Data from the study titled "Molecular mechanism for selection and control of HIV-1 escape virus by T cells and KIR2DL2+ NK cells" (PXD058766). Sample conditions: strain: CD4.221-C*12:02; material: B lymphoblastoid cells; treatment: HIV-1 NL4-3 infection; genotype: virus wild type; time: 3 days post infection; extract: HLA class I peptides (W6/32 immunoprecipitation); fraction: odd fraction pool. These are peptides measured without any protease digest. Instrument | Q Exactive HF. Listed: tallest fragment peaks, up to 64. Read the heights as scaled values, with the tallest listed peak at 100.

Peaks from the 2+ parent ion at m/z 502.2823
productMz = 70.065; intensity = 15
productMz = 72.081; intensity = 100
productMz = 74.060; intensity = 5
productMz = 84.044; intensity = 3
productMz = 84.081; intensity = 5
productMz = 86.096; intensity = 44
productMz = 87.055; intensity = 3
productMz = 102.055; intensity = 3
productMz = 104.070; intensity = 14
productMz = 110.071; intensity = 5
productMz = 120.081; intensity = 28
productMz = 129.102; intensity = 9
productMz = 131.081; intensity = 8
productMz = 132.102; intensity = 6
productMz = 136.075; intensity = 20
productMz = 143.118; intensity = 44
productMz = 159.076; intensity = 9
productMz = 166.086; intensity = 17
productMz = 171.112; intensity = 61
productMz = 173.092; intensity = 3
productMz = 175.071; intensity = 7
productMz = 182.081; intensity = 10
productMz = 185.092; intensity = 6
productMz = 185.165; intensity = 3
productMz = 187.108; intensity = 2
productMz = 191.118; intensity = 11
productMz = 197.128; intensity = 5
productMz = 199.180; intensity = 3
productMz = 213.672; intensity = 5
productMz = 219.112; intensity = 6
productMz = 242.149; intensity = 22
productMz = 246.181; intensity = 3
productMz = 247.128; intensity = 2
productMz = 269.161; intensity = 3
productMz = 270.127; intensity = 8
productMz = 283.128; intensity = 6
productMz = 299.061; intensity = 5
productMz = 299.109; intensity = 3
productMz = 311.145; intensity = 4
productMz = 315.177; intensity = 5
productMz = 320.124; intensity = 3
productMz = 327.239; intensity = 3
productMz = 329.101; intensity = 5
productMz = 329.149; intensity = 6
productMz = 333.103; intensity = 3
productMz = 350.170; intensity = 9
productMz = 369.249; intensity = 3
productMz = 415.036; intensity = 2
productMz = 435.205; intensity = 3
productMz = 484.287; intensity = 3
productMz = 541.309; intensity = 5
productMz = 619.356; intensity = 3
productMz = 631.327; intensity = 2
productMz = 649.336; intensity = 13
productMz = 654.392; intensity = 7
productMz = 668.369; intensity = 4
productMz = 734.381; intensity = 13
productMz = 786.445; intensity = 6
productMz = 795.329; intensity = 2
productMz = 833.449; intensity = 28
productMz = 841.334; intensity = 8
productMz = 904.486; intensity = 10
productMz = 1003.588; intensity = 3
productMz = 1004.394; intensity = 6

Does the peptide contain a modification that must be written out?
Modifications to report: none.

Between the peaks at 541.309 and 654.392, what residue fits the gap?
A gap of 113.083 fits leucine or isoleucine (L/I), residue mass 113.084.

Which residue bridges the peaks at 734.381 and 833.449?
Taking the difference yields 99.068, in agreement with valine (V), residue mass 99.068.

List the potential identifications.
VAVDRLPSF - confident

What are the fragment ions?
immonium P	70.065
immonium V	72.081
immonium L/I	86.096
immonium F	120.081
a2	143.118
y1	166.086
b2	171.112
internal PS	185.092
y3	350.170
internal VDRL	484.287
b5	541.309
y5	619.356
b6	654.392
y6	734.381
y7	833.449
y8	904.486

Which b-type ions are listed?
b2, b5 and b6.